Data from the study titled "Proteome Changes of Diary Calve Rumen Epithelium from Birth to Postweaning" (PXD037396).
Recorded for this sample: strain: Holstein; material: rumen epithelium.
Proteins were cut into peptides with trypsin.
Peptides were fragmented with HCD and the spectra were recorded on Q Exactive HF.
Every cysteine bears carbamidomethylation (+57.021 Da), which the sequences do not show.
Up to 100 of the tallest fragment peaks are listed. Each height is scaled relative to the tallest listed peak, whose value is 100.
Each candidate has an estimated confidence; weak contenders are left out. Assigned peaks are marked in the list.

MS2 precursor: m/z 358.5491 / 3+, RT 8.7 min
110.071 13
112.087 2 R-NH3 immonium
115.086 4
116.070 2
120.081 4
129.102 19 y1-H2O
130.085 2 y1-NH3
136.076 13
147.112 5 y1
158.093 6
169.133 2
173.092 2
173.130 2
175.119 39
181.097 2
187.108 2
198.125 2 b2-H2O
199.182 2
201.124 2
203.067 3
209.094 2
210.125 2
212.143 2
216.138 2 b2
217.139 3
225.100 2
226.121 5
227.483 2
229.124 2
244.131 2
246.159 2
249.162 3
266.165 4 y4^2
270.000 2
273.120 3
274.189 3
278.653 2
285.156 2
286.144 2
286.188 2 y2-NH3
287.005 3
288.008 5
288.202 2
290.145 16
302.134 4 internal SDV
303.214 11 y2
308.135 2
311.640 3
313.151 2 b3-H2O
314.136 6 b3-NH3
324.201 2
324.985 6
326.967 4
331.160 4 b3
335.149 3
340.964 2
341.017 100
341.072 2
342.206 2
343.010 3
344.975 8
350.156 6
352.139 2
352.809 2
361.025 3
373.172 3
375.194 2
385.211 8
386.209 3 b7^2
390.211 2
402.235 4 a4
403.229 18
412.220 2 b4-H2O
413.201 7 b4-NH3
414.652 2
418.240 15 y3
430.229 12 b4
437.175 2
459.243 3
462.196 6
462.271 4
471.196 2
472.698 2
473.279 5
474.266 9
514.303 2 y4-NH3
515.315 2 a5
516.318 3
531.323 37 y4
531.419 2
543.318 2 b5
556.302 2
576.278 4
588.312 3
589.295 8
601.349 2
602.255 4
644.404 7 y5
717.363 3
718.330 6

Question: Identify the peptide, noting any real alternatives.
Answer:
1. KSDVILDRK | 99%

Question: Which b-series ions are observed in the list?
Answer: b2, b3, b4, b5 and b7.

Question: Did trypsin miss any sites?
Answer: n = 2; after K1 and R8.

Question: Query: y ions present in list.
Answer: y1, y2, y3, y4 and y5.

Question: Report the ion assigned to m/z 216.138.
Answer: You are looking at b2 at m/z 216.138, which corresponds to the first 2 residues (KS), charge 1+.